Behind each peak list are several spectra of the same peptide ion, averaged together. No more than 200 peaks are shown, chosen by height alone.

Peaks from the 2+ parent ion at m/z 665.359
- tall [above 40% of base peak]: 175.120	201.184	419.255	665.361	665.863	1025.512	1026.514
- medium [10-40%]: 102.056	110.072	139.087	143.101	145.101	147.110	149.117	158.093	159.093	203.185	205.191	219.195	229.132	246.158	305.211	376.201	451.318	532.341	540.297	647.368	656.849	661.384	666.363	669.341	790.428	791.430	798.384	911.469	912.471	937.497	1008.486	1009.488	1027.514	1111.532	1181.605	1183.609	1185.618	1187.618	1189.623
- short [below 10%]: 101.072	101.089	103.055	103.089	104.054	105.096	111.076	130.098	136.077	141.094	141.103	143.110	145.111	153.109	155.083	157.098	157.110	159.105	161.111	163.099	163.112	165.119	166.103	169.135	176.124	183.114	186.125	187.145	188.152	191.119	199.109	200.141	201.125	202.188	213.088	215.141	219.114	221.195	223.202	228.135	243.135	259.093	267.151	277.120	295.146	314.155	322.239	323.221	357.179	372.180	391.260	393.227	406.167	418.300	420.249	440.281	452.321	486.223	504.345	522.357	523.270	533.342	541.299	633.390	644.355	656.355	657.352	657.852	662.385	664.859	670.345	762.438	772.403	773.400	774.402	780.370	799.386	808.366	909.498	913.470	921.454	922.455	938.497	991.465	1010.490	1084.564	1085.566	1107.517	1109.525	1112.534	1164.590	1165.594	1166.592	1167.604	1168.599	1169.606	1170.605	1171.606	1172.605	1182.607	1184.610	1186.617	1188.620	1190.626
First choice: (itraq8)-NLEEFFAR (confidence 0.99)
Intensity explained: 46%
Bonds covered: 7 of 7
Source protein: NADH-quinone oxidoreductase subunit F (nuoF, P31979)
Location: 341-348
Species: Escherichia coli
Peaks accounted for: 102.06 [Imm-E], 157.11 [y1-H2O], 158.09 [y1-NH3], 175.12 [y1], 176.12 [y1 isotope], 229.13 [y2-NH3], 246.16 [y2], 305.21 [tag ion], 372.18 [int LEE], 376.20 [y3-NH3], 391.26 [a1], 393.23 [y3], 406.17 [int EEF], 419.26 [b1], 504.35 [a2], 523.27 [y4-NH3], 532.34 [b2], 533.34 [b2 isotope], 540.30 [y4], 541.30 [y4 isotope], 633.39 [a3], 644.36 [b3-NH3], 656.36 [precursor-H2O++], 656.85 [precursor-NH3++], 657.35 [precursor-NH3++ isotope], 657.85 [precursor-NH3++ 2nd isotope], 661.38 [b3], 662.39 [b3 isotope], 665.36 [precursor++], 665.86 [precursor++ isotope], 666.36 [precursor++ 2nd isotope], 669.34 [y5], 670.35 [y5 isotope], 762.44 [a4], 773.40 [b4-NH3], 774.40 [b4-NH3 isotope], 780.37 [y6-H2O], 790.43 [b4], 791.43 [b4 isotope], 798.38 [y6], 799.39 [y6 isotope], 909.50 [a5], 911.47 [y7], 912.47 [y7 isotope], 913.47 [y7 2nd isotope], 937.50 [b5], 938.50 [b5 isotope], 1084.56 [b6], 1085.57 [b6 isotope]

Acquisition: The sample analysed here came from Escherichia coli. Precursor fragmentation: HCD.